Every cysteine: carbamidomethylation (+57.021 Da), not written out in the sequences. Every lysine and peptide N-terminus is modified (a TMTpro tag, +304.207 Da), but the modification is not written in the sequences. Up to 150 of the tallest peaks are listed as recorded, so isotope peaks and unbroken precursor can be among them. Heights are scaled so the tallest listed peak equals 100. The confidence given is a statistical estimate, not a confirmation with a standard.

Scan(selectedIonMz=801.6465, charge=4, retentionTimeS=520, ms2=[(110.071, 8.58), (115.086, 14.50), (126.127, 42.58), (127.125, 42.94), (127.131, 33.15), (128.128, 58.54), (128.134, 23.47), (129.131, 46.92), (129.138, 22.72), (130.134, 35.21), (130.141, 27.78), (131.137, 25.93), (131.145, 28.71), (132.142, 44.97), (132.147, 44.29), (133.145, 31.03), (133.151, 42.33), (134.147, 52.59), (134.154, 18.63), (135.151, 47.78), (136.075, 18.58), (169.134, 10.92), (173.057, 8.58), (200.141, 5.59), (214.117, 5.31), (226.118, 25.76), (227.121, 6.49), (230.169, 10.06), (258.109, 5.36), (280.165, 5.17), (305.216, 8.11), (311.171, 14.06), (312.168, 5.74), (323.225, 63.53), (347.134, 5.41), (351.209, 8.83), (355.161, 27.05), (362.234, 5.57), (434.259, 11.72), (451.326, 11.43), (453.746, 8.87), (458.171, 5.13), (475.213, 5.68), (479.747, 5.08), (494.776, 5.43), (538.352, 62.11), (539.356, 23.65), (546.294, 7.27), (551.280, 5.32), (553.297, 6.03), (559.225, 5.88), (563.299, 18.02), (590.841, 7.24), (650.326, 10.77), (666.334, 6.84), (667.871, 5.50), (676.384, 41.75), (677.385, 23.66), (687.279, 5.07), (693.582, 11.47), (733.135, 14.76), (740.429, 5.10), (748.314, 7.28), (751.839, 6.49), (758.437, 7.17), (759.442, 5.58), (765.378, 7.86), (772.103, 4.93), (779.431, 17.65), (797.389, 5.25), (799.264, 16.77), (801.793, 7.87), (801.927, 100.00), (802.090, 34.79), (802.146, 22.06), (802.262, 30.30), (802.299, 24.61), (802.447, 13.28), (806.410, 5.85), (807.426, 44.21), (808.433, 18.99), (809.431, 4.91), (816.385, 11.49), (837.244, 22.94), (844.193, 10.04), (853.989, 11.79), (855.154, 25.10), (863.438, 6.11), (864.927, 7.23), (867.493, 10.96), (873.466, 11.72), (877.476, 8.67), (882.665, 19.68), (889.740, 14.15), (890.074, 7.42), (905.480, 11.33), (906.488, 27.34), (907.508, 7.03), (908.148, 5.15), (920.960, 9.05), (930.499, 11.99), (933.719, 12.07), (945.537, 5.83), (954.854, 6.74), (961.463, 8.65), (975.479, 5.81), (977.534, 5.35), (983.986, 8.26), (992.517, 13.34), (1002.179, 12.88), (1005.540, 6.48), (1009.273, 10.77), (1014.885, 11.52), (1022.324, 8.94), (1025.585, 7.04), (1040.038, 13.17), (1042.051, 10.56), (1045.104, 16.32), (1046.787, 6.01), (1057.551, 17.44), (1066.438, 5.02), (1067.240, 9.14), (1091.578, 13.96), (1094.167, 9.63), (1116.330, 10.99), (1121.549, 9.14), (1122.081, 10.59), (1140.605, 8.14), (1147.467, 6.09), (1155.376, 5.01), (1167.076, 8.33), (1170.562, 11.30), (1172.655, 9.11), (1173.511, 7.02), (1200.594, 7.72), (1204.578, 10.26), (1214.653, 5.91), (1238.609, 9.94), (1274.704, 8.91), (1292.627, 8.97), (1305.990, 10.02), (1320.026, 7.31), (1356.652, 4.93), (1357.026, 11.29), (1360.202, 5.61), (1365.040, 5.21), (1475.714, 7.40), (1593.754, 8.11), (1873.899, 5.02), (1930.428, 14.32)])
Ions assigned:
- 451.33: y1 +K
- 538.35: y2 +S
- 351.21: y3(2+) +Y
- 758.44: y4 +G
- 873.47: y5 +D
- 930.50: y6 +G
- 806.41: y12(2+)
- 434.26: b1 +E
- 563.30: b2 +E
- 676.38: b3 +I
- 807.43: b4 +M
- 906.49: b5 +V
- 1091.58: b7 +QG
- 1238.61: b8 +M(ox)
- 740.43: y4-H2O
- 1170.56: y8-H2O
- 779.43: a4
- 797.39: precursor-NH3(4+)
- 311.17: int(PVN)
- 355.16: int(PQE)
- 551.28: int(PQEPV)
- 553.30: int(PVNIE)
- 136.08: immonium Y
- 305.22: intact tag
- 126.13: reporter ion
- 127.13: reporter ion
- 127.13: reporter ion
- 128.13: reporter ion
- 128.13: reporter ion
- 129.13: reporter ion
- 129.14: reporter ion
- 130.13: reporter ion
- 130.14: reporter ion
- 131.14: reporter ion
- 131.15: reporter ion
- 132.14: reporter ion
- 132.15: reporter ion
- 133.15: reporter ion
- 133.15: reporter ion
- 134.15: reporter ion
- 134.15: reporter ion
- 135.15: reporter ion
- 539.36: y2 iso1
- 677.39: b3 iso1
- 759.44: y4 iso1
- 808.43: b4 iso1
- 809.43: b4 iso2
Assignment: EEIMVQGM(ox)PQEPVNIEEGDGYSK [0.99]
Modified residues: oxidation on M8
Elemental formula: C125[13C]14H221N29[15N]4O48S2
Explained intensity: 50%
Bonds covered: 14 of 22
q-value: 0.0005
Source protein: Ankyrin-2 (ANK2, Q01484)
Protein positions: 3916-3938
Precursor neutral mass: 3202.557 Da
Order not fixed by the main ion series: Q6-G7, P9-E11, P12-E17

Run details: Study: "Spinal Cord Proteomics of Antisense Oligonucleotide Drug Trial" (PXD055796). Origin (species): Homo sapiens. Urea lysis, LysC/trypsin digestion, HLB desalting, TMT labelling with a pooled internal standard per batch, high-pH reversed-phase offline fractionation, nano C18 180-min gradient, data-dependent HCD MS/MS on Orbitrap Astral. Conditions of this sample: run type: fraction series; material: spinal cord tissue; extract: high-pH reversed-phase peptide fraction; fraction: 49. Digestion: trypsin. Fragment spectra were generated by HCD and measured on Orbitrap Astral.